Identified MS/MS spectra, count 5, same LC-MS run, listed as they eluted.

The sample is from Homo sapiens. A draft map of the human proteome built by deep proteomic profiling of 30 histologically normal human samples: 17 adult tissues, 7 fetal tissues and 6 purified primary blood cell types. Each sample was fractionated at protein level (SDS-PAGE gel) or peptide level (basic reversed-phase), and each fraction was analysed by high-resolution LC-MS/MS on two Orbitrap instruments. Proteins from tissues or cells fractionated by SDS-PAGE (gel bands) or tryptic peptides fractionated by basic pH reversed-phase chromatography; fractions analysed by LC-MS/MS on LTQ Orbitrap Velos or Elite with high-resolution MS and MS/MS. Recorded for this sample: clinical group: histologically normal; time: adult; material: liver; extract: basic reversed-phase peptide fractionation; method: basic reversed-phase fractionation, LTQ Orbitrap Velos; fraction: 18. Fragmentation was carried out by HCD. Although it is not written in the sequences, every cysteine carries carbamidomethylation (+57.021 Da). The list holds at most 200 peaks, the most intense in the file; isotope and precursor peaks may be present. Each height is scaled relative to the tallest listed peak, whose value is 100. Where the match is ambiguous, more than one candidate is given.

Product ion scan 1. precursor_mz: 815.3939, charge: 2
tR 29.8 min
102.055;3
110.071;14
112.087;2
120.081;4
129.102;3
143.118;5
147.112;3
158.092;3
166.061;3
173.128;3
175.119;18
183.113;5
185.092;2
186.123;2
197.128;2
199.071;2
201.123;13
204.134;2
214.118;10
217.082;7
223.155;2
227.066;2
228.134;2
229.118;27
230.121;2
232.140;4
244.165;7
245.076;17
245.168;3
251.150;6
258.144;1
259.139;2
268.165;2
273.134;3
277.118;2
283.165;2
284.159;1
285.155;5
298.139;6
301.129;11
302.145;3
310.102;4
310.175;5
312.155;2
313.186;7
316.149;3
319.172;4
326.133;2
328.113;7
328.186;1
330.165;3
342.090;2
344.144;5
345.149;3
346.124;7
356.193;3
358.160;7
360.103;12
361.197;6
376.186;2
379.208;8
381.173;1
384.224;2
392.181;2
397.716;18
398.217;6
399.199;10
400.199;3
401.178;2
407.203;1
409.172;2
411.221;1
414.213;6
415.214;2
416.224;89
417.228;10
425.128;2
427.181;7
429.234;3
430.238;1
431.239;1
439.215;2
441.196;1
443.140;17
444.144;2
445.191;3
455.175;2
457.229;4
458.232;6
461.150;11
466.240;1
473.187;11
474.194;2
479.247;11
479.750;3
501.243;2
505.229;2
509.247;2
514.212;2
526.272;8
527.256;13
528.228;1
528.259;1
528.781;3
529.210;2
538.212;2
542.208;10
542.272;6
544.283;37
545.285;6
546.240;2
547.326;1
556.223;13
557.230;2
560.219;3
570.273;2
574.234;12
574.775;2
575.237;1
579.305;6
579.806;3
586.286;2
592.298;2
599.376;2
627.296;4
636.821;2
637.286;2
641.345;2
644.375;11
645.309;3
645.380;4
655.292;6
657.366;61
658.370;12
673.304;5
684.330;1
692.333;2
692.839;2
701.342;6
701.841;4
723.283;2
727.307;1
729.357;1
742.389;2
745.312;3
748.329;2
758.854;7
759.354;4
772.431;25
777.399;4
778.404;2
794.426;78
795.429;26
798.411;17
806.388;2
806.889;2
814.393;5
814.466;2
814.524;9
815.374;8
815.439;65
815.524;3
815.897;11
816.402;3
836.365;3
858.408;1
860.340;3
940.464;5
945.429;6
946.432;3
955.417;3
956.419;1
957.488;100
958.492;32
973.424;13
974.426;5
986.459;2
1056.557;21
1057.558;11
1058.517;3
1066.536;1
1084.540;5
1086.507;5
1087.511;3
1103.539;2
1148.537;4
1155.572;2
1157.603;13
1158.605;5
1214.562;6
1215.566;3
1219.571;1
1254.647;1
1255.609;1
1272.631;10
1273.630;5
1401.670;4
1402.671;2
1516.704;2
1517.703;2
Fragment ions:
* 957.49 = y(8)
* 416.22 = y(4)
* 794.43 = y(7)
* 657.37 = y(6)
* 544.28 = y(5)
* 958.49 = y(8) 13C
* 229.12 = b(2)
* 795.43 = y(7) 13C
* 1056.56 = y(9)
* 397.72 = y(7)^2
* 175.12 = y(1)
* 245.08 = internal DE
* 110.07 = immonium H
* 1157.60 = y(10)
* 201.12 = a(2)
* 973.42 = b(8)
* 527.26 = y(5)-17
* 556.22 = b(5)-18
* 574.23 = b(5)
* 360.10 = internal DED
* 658.37 = y(6) 13C
* 1057.56 = y(9) 13C
* 301.13 = internal YH
* 473.19 = b(4)
* 461.15 = internal DEDT
* 479.25 = y(8)^2
* 399.20 = y(4)-17
* 417.23 = y(4) 13C
* 1272.63 = y(11)
* 379.21 = internal HLQ
* 526.27 = y(5)-18
* 758.85 = y(13)^2
* 346.12 = internal EDT
* 358.16 = b(3)
* 217.08 = internal DT
* 328.11 = internal EDT-18
* 655.29 = b(6)-18
* 414.21 = internal YHL
* 251.15 = internal HL
* 542.27 = internal YHLQ
* 1214.56 = b(10)
* 298.14 = internal DTV-18
* 579.31 = y(10)^2
* 545.29 = y(5) 13C
* 701.34 = y(12)^2
* 398.22 = y(7)^2 13C
* 945.43 = a(8)
* 1158.61 = y(10) 13C
* 1273.63 = y(11) 13C
* 940.46 = y(8)-17
* 673.30 = b(6)
* 974.43 = b(8) 13C
* 1086.51 = b(9)
* 777.40 = y(7)-17
* 1401.67 = y(12)
* 232.14 = y(2)
* 759.35 = y(13)^2 13C
* 319.17 = y(3)
* 701.84 = y(12)^2 13C
* 645.31 = a(6)
* 1087.51 = b(9) 13C
* 479.75 = y(8)^2 13C
* 445.19 = a(4)
* 158.09 = y(1)-17
* 302.15 = y(3)-17
* 528.78 = y(9)^2
* 1215.57 = b(10) 13C
* 400.20 = internal VYH
* 1058.52 = a(9)
* 273.13 = internal YH-28
* 836.37 = b(7)
* 330.17 = a(3)
* 102.06 = immonium E
* 955.42 = b(8)-18
* 579.81 = y(10)^2 13C
* 946.43 = a(8) 13C
* 316.15 = internal DTV
* 636.82 = y(11)^2
* 546.24 = a(5)
* 223.16 = internal HL-28
* 227.07 = internal DE-18
* 455.18 = b(4)-18
* 692.33 = y(12)-18^2
* 1402.67 = y(12) 13C
* 806.39 = parent-18^2
* 1517.70 = y(13) 13C
* 112.09 = immonium R-17
* 692.84 = y(12)-18^2 13C
* 778.40 = y(7)-17 13C
* 185.09 = internal PS
* 501.24 = internal TVYH
* 199.07 = internal DT-18
* 557.23 = b(5)-18 13C
* 474.19 = b(4) 13C
* 806.89 = parent-18^2 13C
* 342.09 = internal DED-18
* 230.12 = b(2) 13C
* 1516.70 = y(13)
* 415.21 = internal YHL 13C
* 575.24 = b(5) 13C
* 956.42 = b(8)-18 13C
* 528.26 = y(5)-17 13C
* 1255.61 = y(11)-17
Best candidate: LDEDTVYHLQPSGR (99%)
Chemical formula: C70H108N20O25 | Calculated mass: 1628.7794 Da

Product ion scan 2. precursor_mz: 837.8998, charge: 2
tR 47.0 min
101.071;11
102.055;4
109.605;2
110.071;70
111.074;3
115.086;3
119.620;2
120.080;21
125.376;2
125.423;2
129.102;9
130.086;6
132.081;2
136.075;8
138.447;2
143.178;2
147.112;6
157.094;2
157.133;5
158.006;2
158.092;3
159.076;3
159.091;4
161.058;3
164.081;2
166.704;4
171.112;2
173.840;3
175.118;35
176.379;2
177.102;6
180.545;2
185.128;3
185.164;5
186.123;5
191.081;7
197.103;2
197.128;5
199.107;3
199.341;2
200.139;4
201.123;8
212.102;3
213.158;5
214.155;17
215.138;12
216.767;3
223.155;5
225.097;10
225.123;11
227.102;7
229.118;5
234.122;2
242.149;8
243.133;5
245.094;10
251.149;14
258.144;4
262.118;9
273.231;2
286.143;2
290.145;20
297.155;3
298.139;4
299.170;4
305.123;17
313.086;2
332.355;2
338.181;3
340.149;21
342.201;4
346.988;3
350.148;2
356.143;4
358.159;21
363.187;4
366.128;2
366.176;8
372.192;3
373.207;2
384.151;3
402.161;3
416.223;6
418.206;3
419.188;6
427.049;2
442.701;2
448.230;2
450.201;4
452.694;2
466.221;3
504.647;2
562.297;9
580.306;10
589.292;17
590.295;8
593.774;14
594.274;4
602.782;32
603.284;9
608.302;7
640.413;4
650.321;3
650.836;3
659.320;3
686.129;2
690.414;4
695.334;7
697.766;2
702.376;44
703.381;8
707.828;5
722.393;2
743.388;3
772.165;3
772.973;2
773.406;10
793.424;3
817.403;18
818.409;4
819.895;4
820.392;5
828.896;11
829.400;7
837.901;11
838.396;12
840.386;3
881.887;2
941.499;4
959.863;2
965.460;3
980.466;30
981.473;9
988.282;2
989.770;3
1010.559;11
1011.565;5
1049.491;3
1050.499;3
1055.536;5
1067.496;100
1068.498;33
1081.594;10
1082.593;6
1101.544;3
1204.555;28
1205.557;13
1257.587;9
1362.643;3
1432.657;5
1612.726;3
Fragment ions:
* 1067.50 = y(9)
* 110.07 = immonium H
* 702.38 = y(6)
* 175.12 = y(1)
* 1068.50 = y(9) 13C
* 602.78 = y(10)^2
* 980.47 = y(8)
* 1204.56 = y(10)
* 340.15 = b(3)-18
* 358.16 = b(3)
* 290.15 = y(2)
* 817.40 = y(7)
* 589.29 = y(5)
* 251.15 = internal LH
* 593.77 = y(10)-18^2
* 1205.56 = y(10) 13C
* 215.14 = a(2)
* 838.40 = parent^2 13C
* 225.12 = b(2)-18
* 828.90 = parent-18^2
* 837.90 = parent^2
* 580.31 = a(5)
* 225.10 = internal HS
* 603.28 = y(10)^2 13C
* 981.47 = y(8) 13C
* 201.12 = internal LD-28
* 136.08 = immonium Y
* 703.38 = y(6) 13C
* 366.18 = internal DLH
* 590.30 = y(5) 13C
* 829.40 = parent-18^2 13C
* 695.33 = b(6)
* 608.30 = b(5)
* 419.19 = y(3)
* 1432.66 = y(12)
* 223.16 = internal LH-28
* 243.13 = b(2)
* 229.12 = internal LD
* 707.83 = y(12)-18^2
* 594.27 = y(10)-18^2 13C
* 342.20 = internal LDL
* 102.06 = a(1)
* 818.41 = y(7) 13C
* 650.32 = y(11)-18^2
* 1049.49 = y(9)-18
* 338.18 = internal LHS
* 659.32 = y(11)^2
* 158.09 = y(1)-17
* 1050.50 = y(9)-18 13C
* 402.16 = y(3)-17
* 111.07 = immonium H 13C
* 840.39 = b(7)-18
* 171.11 = internal LG
* 366.13 = internal SYD
* 197.10 = internal HS-28
Best candidate: ELDLHSYDLGIEN(deam)R (99%)
Chemical formula: C72H111N19O27 | Calculated mass: 1673.7897 Da

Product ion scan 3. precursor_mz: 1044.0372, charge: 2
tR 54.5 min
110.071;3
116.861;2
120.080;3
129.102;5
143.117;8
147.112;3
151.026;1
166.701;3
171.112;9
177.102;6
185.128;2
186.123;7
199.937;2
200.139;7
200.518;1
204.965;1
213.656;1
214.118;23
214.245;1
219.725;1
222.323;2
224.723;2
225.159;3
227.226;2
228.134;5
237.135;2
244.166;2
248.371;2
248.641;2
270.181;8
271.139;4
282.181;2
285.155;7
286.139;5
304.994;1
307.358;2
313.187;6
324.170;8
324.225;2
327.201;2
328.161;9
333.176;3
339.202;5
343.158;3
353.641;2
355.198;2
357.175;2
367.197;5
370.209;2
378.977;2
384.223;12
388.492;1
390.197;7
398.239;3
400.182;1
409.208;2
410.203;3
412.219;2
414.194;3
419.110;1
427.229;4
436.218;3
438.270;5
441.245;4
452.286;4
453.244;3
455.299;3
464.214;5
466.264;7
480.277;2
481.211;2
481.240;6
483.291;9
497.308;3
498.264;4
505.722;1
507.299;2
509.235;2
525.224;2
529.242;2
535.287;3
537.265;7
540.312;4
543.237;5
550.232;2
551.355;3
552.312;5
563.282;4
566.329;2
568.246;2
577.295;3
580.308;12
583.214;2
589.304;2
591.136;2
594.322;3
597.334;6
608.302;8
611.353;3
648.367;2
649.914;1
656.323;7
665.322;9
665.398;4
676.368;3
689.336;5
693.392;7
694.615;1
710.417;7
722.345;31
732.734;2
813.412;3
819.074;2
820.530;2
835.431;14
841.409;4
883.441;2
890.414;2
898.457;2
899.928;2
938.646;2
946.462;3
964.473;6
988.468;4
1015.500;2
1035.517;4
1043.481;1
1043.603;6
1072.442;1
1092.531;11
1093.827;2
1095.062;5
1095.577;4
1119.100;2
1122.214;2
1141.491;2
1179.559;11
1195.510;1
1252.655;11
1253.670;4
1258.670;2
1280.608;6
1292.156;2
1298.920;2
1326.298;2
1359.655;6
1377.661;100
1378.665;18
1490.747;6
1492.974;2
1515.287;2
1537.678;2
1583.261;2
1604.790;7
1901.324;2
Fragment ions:
* 1377.66 = y(15)
* 722.35 = y(8)
* 214.12 = internal VN
* 1378.67 = y(15) 13C
* 835.43 = y(9)
* 384.22 = b(4)
* 580.31 = b(6)-17
* 1179.56 = y(13)
* 1252.66 = b(13)
* 1092.53 = y(12)
* 171.11 = b(2)
* 328.16 = internal NVN
* 665.32 = y(7)
* 483.29 = b(5)
* 270.18 = b(3)
* 608.30 = y(6)
* 143.12 = a(2)
* 710.42 = b(7)
* 693.39 = b(7)-17
* 537.27 = y(5)
* 466.26 = b(5)-17
* 1604.79 = y(17)
* 186.12 = internal VN-28
* 200.14 = internal NI-28
* 390.20 = y(4)
* 1359.66 = y(15)-18
* 964.47 = y(10)
* 1490.75 = y(16)
* 597.33 = b(6)
* 313.19 = internal VNV
* 1280.61 = y(14)
* 129.10 = y(1)-18
* 228.13 = internal NI
* 543.24 = internal PTSGAE
* 367.20 = b(4)-17
* 689.34 = y(15)^2
* 286.14 = internal PTS
* 427.23 = internal VNVN
* 1035.52 = y(11)
* 441.25 = internal NVNI
* 455.30 = a(5)
* 946.46 = y(10)-18
* 147.11 = y(1)
* 333.18 = y(3)
* 343.16 = internal PTSG
* 120.08 = immonium F
* 327.20 = internal IVN
* 357.18 = internal EIGG
Best candidate: GIVNVNIPTSGAEIGGAFGGEK (99%)
Chemical formula: C91H147N25O31 | Calculated mass: 2086.0695 Da

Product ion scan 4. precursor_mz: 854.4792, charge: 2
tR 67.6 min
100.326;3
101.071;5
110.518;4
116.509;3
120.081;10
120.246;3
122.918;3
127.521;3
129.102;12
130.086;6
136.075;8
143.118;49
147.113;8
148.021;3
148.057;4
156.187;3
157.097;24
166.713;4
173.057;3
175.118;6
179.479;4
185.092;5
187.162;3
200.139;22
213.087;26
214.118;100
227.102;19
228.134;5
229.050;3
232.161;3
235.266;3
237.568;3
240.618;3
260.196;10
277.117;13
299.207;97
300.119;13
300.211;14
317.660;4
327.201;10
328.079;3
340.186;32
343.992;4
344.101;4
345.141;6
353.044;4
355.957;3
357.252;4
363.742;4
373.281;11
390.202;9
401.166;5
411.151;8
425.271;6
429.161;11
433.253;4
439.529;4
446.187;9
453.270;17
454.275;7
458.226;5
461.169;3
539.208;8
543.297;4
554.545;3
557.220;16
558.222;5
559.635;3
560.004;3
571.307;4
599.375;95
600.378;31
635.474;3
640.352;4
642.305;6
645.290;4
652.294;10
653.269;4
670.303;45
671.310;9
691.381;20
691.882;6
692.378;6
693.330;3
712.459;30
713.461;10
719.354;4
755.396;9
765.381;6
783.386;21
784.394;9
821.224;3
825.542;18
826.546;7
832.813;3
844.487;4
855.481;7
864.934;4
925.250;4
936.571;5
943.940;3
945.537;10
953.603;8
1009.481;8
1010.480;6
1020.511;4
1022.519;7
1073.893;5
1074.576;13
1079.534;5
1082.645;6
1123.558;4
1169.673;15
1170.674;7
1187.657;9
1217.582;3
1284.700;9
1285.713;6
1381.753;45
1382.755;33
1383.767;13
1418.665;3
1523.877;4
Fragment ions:
* 214.12 = b(3)
* 299.21 = a(4)
* 599.38 = y(5)
* 1381.75 = y(12)
* 670.30 = internal PDSEQL
* 1382.76 = y(12) 13C
* 340.19 = internal LPE
* 600.38 = y(5) 13C
* 712.46 = y(6)
* 157.10 = b(2)
* 691.38 = y(12)^2
* 825.54 = y(7)
* 453.27 = internal LLPE
* 557.22 = internal PDSEQ
* 1169.67 = y(10)
* 300.21 = a(4) 13C
* 300.12 = internal PDS
* 1383.77 = y(12) 13C2
* 129.10 = a(2)
* 429.16 = internal PDSE
* 373.28 = y(3)
* 713.46 = y(6) 13C
* 260.20 = y(2)
* 327.20 = b(4)
* 1284.70 = y(11)
* 671.31 = internal PDSEQL 13C
* 953.60 = y(8)
* 147.11 = y(1)
* 826.55 = y(7) 13C
* 1170.67 = y(10) 13C
* 454.28 = internal LLPE 13C
* 1082.65 = y(9)
* 692.38 = y(12)^2 13C2
* 1285.71 = y(11) 13C
* 345.14 = internal SEQ
* 130.09 = y(1)-17
* 691.88 = y(12)^2 13C
* 558.22 = internal PDSEQ 13C
* 458.23 = internal SEQL
* 228.13 = internal GGI
* 936.57 = y(8)-17
* 101.07 = immonium Q
Best candidate: VGGIPDSEQLLPELLK (99%)
Chemical formula: C77H130N18O25 | Calculated mass: 1706.9455 Da

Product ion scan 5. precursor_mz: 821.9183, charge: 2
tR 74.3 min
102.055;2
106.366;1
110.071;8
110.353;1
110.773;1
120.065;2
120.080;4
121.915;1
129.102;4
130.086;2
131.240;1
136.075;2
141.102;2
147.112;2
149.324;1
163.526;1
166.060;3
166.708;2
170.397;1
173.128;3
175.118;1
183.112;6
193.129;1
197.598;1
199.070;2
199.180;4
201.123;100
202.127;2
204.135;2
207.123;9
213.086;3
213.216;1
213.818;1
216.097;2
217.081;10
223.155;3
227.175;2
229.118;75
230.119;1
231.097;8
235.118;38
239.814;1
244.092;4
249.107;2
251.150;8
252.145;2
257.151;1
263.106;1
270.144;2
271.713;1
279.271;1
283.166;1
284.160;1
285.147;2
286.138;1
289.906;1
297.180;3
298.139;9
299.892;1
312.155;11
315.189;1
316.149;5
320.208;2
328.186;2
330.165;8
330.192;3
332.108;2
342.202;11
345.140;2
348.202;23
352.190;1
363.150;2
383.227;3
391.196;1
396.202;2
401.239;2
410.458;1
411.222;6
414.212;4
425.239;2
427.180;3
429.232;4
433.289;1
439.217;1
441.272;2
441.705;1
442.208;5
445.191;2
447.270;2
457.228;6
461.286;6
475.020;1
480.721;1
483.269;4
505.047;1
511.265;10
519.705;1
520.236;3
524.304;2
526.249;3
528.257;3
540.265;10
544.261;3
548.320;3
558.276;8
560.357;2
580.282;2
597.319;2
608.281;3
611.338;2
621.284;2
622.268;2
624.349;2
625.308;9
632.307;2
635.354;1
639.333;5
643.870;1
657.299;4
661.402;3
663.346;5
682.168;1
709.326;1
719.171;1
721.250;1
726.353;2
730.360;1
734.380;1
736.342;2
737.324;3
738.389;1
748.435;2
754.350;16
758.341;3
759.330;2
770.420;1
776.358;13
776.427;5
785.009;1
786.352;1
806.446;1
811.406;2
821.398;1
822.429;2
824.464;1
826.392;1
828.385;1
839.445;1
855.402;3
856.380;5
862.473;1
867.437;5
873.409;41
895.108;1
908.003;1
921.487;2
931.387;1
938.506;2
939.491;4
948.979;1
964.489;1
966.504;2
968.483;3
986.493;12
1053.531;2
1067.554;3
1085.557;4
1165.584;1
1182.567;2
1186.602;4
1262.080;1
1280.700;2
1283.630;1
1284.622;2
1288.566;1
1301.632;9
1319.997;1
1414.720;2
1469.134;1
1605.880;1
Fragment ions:
* 201.12 = a(2)
* 229.12 = b(2)
* 873.41 = y(7)
* 235.12 = internal PH
* 348.20 = internal LPH
* 754.35 = internal PHLYNE
* 776.36 = y(6)
* 986.49 = y(8)
* 342.20 = b(3)
* 312.16 = internal LDT-18
* 217.08 = internal DT
* 540.27 = b(5)-18
* 511.27 = internal PHLY
* 1301.63 = y(11)
* 207.12 = internal PH-28
* 298.14 = internal DTV-18
* 625.31 = internal PHLYN
* 251.15 = internal HL
* 330.17 = internal LDT
* 558.28 = b(5)
* 231.10 = y(2)-18
* 110.07 = immonium H
* 461.29 = internal LPHL
* 457.23 = b(4)
* 639.33 = b(6)-18
* 856.38 = y(7)-17
* 316.15 = internal DTV
* 1085.56 = y(9)
* 429.23 = a(4)
* 199.18 = internal LL-28
* 244.09 = internal NE
* 414.21 = internal HLY
* 1186.60 = y(10)
* 855.40 = y(7)-18
* 758.34 = y(6)-18
* 528.26 = internal HLYN
* 968.48 = y(8)-18
* 1067.55 = y(9)-18
* 223.16 = internal HL-28
* 520.24 = internal LYNE
* 363.15 = y(3)
* 227.18 = internal LL
* 249.11 = y(2)
* 759.33 = y(6)-17
* 216.10 = internal NE-28
* 102.06 = y(1)-18
* 345.14 = y(3)-18
* 120.07 = y(1)
* 199.07 = internal DT-18
* 1414.72 = y(12)
* 447.27 = internal VLPH
* 136.08 = immonium Y
* 622.27 = y(5)-17
* 621.28 = y(5)-18
* 202.13 = a(2) 13C
* 1283.63 = y(11)-18
* 391.20 = internal LYN
* 230.12 = b(2) 13C
* 439.22 = b(4)-18
Best candidate: DLLDTVLPHLYNET (99%)
Chemical formula: C74H115N17O25 | Calculated mass: 1641.8250 Da